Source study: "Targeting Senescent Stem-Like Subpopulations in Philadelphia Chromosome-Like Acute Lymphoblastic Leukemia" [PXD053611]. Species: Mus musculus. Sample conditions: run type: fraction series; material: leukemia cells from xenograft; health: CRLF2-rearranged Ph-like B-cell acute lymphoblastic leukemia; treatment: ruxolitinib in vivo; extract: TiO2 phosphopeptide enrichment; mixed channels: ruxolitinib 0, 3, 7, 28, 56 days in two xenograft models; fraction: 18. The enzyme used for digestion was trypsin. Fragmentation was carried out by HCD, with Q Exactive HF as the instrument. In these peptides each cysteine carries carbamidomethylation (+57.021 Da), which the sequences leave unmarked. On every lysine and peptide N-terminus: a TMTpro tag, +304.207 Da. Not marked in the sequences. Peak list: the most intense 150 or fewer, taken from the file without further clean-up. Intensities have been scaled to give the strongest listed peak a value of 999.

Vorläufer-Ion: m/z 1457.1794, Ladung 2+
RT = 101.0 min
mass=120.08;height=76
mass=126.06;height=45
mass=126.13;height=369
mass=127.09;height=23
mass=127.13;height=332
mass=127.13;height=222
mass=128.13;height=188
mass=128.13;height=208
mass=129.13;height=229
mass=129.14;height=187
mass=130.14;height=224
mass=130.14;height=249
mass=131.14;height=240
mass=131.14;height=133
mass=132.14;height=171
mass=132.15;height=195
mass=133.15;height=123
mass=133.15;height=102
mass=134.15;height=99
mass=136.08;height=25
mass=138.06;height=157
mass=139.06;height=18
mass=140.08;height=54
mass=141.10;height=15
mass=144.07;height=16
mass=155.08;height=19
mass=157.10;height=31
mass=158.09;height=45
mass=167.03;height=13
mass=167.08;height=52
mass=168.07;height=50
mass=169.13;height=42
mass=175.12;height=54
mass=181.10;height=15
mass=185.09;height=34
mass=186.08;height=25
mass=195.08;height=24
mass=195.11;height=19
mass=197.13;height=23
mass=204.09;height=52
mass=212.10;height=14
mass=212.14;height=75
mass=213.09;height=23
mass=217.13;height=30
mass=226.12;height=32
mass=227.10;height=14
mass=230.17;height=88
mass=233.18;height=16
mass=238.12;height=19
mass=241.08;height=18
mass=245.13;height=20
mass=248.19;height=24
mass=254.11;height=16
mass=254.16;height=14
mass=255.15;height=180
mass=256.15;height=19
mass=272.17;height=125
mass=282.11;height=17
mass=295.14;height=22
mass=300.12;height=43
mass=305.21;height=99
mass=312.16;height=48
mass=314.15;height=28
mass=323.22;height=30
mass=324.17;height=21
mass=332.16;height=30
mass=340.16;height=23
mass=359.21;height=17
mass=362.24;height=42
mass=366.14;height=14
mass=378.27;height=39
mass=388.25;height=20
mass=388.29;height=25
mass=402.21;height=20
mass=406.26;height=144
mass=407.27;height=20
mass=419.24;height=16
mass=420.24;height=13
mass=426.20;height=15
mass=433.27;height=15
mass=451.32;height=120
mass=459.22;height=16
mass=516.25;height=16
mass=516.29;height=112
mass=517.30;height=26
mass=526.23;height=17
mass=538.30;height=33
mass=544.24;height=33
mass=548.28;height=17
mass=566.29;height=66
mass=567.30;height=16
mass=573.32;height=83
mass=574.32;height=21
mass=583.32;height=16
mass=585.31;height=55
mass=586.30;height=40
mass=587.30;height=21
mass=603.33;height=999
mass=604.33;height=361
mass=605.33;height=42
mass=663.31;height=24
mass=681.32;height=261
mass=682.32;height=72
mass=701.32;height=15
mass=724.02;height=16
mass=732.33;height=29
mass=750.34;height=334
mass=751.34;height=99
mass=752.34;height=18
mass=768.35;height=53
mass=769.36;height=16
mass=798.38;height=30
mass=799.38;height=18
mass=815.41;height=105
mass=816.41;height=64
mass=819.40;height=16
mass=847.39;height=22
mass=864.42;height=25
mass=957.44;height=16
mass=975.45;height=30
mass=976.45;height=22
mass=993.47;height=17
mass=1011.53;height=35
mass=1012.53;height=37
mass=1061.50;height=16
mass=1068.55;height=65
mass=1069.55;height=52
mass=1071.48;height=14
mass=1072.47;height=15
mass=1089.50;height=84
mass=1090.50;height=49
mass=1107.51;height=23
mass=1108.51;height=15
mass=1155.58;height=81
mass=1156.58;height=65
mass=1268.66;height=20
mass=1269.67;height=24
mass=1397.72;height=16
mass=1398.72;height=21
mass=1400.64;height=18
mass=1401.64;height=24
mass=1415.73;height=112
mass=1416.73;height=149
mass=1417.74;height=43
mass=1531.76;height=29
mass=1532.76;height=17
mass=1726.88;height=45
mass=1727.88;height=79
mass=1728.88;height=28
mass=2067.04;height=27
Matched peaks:
y1 +R 175.12
y2 +P 272.17
y3 +F 419.24
y4 +P 516.29
y5 +S 603.33
y7 +PD 815.41
y9 +PV 1011.53
y10 +G 1068.55
y11 +S 1155.58
y12 +I 1268.66
y13 +F 1415.73
y16 +PVD 1726.88
b1 +T 406.26
b2 +C 566.29
b3 +D 681.32
y1-NH3 158.09
y2-H2O 254.16
y2-NH3 255.15
y3-NH3 402.21
y5-H2O 585.31
y5-NH3 586.30
y6-NH3 701.32
y7-NH3 798.38
y13-H2O 1397.72
b2-H2O 548.28
b3-H2O 663.31
b4-H3PO4 750.34
b5-H3PO4 847.39
b6-H3PO4 975.45
b7-H3PO4 1089.50
b10-H3PO4 1400.64
a1 378.27
a2 538.30
internal GP-CO 127.09
internal GP 155.08
internal SP-CO 157.10
internal SP-H2O 167.08
internal PV-CO 169.13
internal SP 185.09
internal PV 197.13
internal NP 212.10
internal PD 213.09
internal PF-CO 217.13
internal PQ 226.12
internal PF 245.13
internal PDS-H2O 282.11
internal PDS 300.12
internal PVD 312.16
internal SPF-H2O 314.15
internal SPF 332.16
internal PQN 340.16
internal NPVD 426.20
internal PVDF 459.22
internal PDSPF 544.24
immonium F 120.08
intact tag 305.21
tag reporter 126.13
tag reporter 127.13
tag reporter 127.13
tag reporter 128.13
tag reporter 128.13
tag reporter 129.13
tag reporter 129.14
tag reporter 130.14
tag reporter 130.14
tag reporter 131.14
tag reporter 131.14
tag reporter 132.14
tag reporter 132.15
tag reporter 133.15
tag reporter 133.15
tag reporter 134.15
y2-NH3 isotope 256.15
b1 isotope 407.27
y4 isotope 517.30
b2 isotope 567.30
y5-NH3 isotope 587.30
y5 isotope 604.33
y5 2nd isotope 605.33
b3 isotope 682.32
b4-H3PO4 isotope 751.34
b4-H3PO4 2nd isotope 752.34
y7-NH3 isotope 799.38
y7 isotope 816.41
b6-H3PO4 isotope 976.45
y9 isotope 1012.53
y10 isotope 1069.55
b7-H3PO4 isotope 1090.50
y11 isotope 1156.58
y12 isotope 1269.67
y13-H2O isotope 1398.72
b10-H3PO4 isotope 1401.64
y13 isotope 1416.73
y13 2nd isotope 1417.74
y16 isotope 1727.88
y16 2nd isotope 1728.88
Sequence: TCDS(+79.97)PQNPVDFISGPVPDSPFPR
How sure: very strong, 99%
Molecular formula: C119[13C]7H191N30[15N]2O43PS
Theoretical neutral mass: 2912.3377 Da
Bonds covered: 15 of 22
Protein match: Ubiquitin carboxyl-terminal hydrolase 10 (Usp10, P52479)
Location: 205-227
Measured neutral mass: 2912.344 Da